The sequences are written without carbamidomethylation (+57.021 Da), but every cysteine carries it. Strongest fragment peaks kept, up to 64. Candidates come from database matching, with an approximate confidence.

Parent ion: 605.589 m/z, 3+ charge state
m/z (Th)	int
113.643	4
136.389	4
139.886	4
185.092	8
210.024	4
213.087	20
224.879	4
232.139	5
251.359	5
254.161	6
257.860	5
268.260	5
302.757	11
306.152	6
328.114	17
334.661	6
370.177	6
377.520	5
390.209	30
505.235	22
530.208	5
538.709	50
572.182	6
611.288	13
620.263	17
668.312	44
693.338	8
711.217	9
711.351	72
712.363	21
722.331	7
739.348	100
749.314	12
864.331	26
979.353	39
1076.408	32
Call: RPGANDGAPDDEDDGASR
Match probability: 0.99
Also possible: none in contention
Elemental formula: C69H107N25O33 | Monoisotopic mass: 1813.7463 Da | Matched intensity: 80% | Bond coverage: 9 of 17 | Organism: Rattus norvegicus | Neutral mass: 1813.745 Da | Residues whose order the peaks leave open: R1-P2, G3-D6, D11-E12, G15-R18
Peaks accounted for: 739.348 b8, 711.351 a8, 538.709 y10²⁺, 668.312 b7, 979.353 y9, 1076.408 y10, 390.209 y4, 864.331 y8, 505.235 y5, 213.087 int. PD, 620.263 y6, 328.114 int. PDD, 611.288 b6, 185.092 int. PD-CO, 572.182 int. PDDED, 370.177 b8²⁺, 254.161 b2, 334.661 b7²⁺

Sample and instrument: Organisms in this study: Mus musculus and Rattus norvegicus. Enzymatic digestion was performed using trypsin.